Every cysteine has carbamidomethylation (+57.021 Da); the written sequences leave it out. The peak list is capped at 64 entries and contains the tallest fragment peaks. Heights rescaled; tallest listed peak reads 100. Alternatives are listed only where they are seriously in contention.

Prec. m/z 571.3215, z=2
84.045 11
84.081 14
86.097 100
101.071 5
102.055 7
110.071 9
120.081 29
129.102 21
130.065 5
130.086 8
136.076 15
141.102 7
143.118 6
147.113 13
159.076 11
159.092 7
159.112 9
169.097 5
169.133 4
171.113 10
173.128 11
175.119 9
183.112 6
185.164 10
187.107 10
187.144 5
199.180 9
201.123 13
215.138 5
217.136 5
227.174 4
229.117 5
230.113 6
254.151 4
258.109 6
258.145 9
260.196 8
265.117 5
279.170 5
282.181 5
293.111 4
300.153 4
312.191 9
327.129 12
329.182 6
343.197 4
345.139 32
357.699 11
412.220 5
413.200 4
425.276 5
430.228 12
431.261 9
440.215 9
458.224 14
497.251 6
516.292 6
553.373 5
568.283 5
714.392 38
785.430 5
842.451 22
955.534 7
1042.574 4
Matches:
1. VSLGAPWGGVAK: 0.99
Theoretical neutral mass: 1140.6291 Da
Precursor error: -0.6 ppm
Matched intensity: 48%
From protein: Lysosomal phospholipase A and acyltransferase (Pla2g15, Q8VEB4)
Protein's organism: Mus musculus
Neutral mass: 1140.628 Da
Peptide ends: one end was not made by the enzyme
Residues whose order the peaks leave open: P6-W7, G8-A11
Peak identities: {"84.081": "imm K-NH3", "86.097": "imm L/I", "129.102": "y1-H2O", "130.086": "y1-NH3", "147.113": "y1", "159.092": "imm W", "159.112": "a2", "169.097": "b2-H2O", "187.107": "b2", "201.123": "y2-NH3", "258.145": "int(SLG)", "282.181": "b3-H2O", "329.182": "int(SLGA)", "357.699": "y7^2+", "431.261": "y5", "497.251": "int(PWGGV)", "568.283": "int(PWGGVA)", "714.392": "y7", "785.430": "y8", "842.451": "y9", "955.534": "y10", "1042.574": "y11"}

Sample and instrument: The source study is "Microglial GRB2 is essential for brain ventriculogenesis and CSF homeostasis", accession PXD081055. The sample was obtained from Mus musculus. The sample: material: whole brain; genotype: wild type (Grb2 fl/fl control). Digestion of the proteins employed trypsin. The fragmentation method was HCD, and the measurements were made on Q Exactive Plus.